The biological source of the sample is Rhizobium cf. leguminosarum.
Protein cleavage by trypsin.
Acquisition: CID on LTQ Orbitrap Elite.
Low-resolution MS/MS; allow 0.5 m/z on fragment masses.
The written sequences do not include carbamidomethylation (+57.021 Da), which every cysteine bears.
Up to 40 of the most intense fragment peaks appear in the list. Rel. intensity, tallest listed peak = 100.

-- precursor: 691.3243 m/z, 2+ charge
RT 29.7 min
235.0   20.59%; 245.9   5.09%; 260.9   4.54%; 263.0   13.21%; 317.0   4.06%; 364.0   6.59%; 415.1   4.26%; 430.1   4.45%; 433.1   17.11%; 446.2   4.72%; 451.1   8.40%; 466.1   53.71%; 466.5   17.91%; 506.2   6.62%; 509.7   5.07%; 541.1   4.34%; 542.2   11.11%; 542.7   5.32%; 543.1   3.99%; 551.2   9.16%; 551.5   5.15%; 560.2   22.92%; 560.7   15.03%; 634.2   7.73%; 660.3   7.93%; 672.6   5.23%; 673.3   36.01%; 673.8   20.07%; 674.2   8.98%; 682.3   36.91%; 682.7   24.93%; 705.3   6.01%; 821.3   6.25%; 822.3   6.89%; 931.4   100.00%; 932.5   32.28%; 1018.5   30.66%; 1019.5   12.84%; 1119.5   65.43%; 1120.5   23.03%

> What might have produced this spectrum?
YVTSPEAQEMAR
Probability: 99%

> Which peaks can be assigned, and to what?
235.0 [a2] | 263.0 [b2] | 364.0 [b3] | 433.1 [b4-H2O] | 451.1 [b4] | 466.1 [y8^2] | 506.2 [y4] | 509.7 [y9^2] | 551.2 [y10-H2O^2] | 560.2 [y10^2] | 634.2 [y5] | 660.3 [b6-NH3] | 682.3 [precursor-H2O^2] | 705.3 [y6] | 931.4 [y8] | 932.5 [y8+i] | 1018.5 [y9] | 1019.5 [y9+i] | 1119.5 [y10] | 1120.5 [y10+i]